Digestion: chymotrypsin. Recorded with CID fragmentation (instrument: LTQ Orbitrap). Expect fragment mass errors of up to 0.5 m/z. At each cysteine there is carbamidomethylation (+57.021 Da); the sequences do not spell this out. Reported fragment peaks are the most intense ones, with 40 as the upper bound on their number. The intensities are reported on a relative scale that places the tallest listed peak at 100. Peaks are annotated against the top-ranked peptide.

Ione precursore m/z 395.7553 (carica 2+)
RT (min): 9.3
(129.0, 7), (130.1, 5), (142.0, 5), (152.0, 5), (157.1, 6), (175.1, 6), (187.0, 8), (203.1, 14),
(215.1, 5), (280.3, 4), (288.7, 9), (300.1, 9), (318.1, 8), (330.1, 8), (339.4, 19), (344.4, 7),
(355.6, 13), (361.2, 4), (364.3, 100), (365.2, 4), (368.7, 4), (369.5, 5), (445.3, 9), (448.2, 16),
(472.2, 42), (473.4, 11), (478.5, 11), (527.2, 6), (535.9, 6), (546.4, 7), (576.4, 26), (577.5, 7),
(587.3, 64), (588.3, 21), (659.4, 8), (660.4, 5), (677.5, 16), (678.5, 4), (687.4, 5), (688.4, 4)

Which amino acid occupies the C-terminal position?
L/I = leucine or isoleucine.

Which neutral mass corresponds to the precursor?
Result 789.496 Da; calc: (m/z − 1.00728) × 2.

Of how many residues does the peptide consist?
It contains 7 residues.

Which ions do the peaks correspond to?
- 361.2: y3 +TKL
- 448.2: y4 +S
- 576.4: y5 +K
- 288.7: y5(2+)
- 677.5: y6 +T
- 339.4: y6(2+)
- 215.1: b2 +LT
- 187.0: a2
- 330.1: b6(2+) or y6-H2O(2+)
- 577.5: y5 13C
- 678.5: y6 13C

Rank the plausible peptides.
LTKSTKL
Match confidence: almost certain, 99%

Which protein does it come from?
Immunoglobulin heavy constant mu (IGHM, P01871), residues 236 to 242 (shared; other genes: 1).

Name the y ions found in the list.
y3, y4, y5 and y6.

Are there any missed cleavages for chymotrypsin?
The count is 1, after L1.